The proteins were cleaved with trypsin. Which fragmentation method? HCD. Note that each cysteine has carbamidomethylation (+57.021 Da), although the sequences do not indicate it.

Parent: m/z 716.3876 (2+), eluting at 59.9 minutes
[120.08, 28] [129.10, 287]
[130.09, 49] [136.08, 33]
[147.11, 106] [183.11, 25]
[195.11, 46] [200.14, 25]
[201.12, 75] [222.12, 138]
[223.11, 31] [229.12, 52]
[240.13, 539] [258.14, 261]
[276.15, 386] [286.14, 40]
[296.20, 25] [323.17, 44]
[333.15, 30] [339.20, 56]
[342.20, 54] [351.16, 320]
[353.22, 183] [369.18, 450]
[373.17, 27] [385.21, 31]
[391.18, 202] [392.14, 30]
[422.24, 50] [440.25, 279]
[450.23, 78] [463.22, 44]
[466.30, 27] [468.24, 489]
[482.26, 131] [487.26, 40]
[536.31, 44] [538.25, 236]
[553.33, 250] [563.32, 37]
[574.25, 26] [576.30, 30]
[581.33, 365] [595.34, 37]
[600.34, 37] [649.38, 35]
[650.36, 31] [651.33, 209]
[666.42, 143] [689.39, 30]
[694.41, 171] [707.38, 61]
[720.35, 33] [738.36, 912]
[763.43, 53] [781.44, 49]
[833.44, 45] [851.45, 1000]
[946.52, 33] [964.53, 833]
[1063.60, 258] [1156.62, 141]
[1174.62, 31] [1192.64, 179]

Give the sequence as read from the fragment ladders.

The precursor is at m/z 716.3876, its charge is 2+, and its neutral mass is 1430.761 Da.

y series read C-terminus first; origin at water plus a proton (19.018):
y1 147.11: +128.09 = K
y2 276.15: +129.04 = E
y3 391.18: +115.03 = D
y4 538.25: +147.07 = F
y5 651.33: +113.08 = L/I
y6 738.36: +87.03 = S
y7 851.45: +113.09 = L/I
y8 964.53: +113.08 = L/I
y9 1063.60: +99.07 = V
y10 1192.64: +129.04 = E
From the final y ion to the full peptide (MH+): 239.13 = a stretch that the mass alone does not identify

Series: b; read from: N-terminus; start: a proton (1.007):
b ion 240.13: +239.12 = a stretch that the mass alone does not identify
b ion 369.18: +129.05 = E
b ion 468.24: +99.06 = V
b ion 581.33: +113.09 = L/I
b ion 694.41: +113.08 = L/I
b ion 781.44: +87.03 = S
b ion 1156.62: +375.18 = a stretch that the mass alone does not identify
Whole peptide (MH+, less water) minus the last b ion: 257.14 = a gap consistent with E + K, or R + T

So far the sequence reads [239.12]EVLLSLFDEK, with masses in place of the unread parts. I and L are not distinguished.

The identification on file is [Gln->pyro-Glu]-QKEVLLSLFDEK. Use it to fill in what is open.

The gap of 239.12 is [Gln->pyro-Glu]-QK, calculated 239.127.
Total: 1430.766 Da calculated, 1430.761 Da from the precursor.

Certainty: 99%
Ion assignments:
imm. F 120.08
y1-H2O 129.10
y1-NH3 130.09
y1 147.11
int(LS-H2O) 183.11
int(LS) 201.12
b2-H2O 222.12
b2-NH3 223.11
int(EV) 229.12
b2 240.13
y2-H2O 258.14
y2 276.15
int(EVL) 342.20
b3-H2O 351.16
b3 369.18
y3-H2O 373.17
y3 391.18
int(FDE) 392.14
a4 440.25
b4-H2O 450.23
int(SLFD) 463.22
b4 468.24
y4 538.25
a5 553.33
b5-H2O 563.32
b5 581.33
y5 651.33
a6 666.42
b6 694.41
precursor-H2O++ 707.38
y6-H2O 720.35
y6 738.36
b7-H2O 763.43
b7 781.44
y7-H2O 833.44
y7 851.45
y8-H2O 946.52
y8 964.53
y9 1063.60
b10 1156.62
y10-H2O 1174.62
y10 1192.64